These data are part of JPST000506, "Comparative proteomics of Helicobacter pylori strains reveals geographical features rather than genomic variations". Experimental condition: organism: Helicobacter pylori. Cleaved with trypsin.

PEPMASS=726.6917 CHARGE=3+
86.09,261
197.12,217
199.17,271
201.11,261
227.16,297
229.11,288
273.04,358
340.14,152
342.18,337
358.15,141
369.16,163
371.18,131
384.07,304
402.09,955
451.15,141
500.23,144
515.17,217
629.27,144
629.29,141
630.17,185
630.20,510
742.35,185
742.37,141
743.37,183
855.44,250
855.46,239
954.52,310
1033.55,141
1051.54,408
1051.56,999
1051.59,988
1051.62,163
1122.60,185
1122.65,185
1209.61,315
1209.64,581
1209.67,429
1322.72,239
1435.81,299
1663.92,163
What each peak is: 629.29 -> y(5), 630.20 -> b(5), 742.37 -> y(6), 855.46 -> y(7), 954.52 -> y(8), 1033.55 -> y(9)-H2O, 1051.59 -> y(9), 1122.60 -> y(10), 1209.64 -> y(11), 1322.72 -> y(12), 1435.81 -> y(13), 1663.92 -> y(15)
Candidates:
#1 C(pyrocam)EELDLIISAPVLLEEHSK [fair]
Precursor neutral mass: 2177.053 Da